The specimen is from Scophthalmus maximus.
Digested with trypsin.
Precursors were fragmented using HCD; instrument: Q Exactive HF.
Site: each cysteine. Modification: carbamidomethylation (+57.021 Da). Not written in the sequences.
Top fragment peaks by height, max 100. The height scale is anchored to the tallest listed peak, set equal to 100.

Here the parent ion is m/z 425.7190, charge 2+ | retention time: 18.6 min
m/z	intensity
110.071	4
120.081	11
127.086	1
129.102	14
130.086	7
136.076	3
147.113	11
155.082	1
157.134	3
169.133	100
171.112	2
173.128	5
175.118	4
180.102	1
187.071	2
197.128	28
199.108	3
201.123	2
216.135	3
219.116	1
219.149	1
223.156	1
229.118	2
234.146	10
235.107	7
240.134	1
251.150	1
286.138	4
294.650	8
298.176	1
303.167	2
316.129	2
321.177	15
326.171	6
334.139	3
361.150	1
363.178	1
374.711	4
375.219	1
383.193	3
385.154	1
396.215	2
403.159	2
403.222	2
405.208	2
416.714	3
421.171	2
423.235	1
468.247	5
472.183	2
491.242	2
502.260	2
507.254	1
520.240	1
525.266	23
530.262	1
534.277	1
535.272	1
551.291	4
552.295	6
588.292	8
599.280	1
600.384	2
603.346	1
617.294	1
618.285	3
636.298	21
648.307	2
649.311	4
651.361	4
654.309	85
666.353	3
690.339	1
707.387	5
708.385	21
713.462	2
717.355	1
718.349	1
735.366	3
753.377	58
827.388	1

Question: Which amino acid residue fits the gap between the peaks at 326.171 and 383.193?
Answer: The step is 57.022; glycine (G) has residue mass 57.021 and matches it.

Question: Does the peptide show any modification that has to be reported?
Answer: No, there is none to report.

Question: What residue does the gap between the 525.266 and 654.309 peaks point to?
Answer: The spacing of 129.043 matches glutamate (E), whose residue mass is 129.043.

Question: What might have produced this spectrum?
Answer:
#1 PVEGFSSK, 0.99

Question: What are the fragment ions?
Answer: 120.08: F immonium | 129.10: y1-18 | 130.09: y1-17 | 147.11: y1 | 169.13: a2 | 187.07: internal EG | 197.13: b2 | 201.12: internal VE-28 | 216.14: y2-18 | 229.12: internal VE | 234.15: y2 | 235.11: internal FS | 286.14: internal VEG | 298.18: a3 | 303.17: y3-18 | 316.13: internal EGF-18 | 321.18: y3 | 326.17: b3 | 334.14: internal EGF | 383.19: b4 | 416.71: precursor-18^2 | 421.17: internal EGFS | 468.25: y4 | 507.25: y5-18 | 525.27: y5 | 530.26: b5 | 599.28: b6-18 | 617.29: b6 | 636.30: y6-18 | 654.31: y6 | 735.37: y7-18 | 753.38: y7